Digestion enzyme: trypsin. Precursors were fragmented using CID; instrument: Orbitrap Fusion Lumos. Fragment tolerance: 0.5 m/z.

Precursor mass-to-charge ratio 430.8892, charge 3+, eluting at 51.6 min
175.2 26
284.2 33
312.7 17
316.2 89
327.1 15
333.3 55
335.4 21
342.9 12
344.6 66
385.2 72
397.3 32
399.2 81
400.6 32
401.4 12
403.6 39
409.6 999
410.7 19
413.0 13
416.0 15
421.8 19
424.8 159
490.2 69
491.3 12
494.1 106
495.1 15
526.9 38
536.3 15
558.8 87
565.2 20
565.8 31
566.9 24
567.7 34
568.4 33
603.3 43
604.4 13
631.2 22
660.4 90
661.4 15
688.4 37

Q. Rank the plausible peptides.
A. {"(+304.21)-GAGLGHGM(+15.99)DR": 0.98}

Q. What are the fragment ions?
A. 175.2 -> y1, 316.2 -> y5^2+, 344.6 -> y6^2+, 399.2 -> b6^2+, 424.8 -> precursor-H2O^3+, 490.2 -> b3, 491.3 -> b3 iso1, 494.1 -> y4, 495.1 -> y4 iso1, 558.8 -> b9^2+, 603.3 -> b4, 604.4 -> b4 iso1, 631.2 -> y5, 660.4 -> b5, 661.4 -> b5 iso1, 688.4 -> y6

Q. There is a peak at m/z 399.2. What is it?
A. m/z 399.2 is due to b6^2+, that is, the first 6 residues (GAGLGH), charge 2+.

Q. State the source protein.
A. Heterogeneous nuclear ribonucleoprotein M (Hnrnpm, Q9D0E1), residues 419 to 428.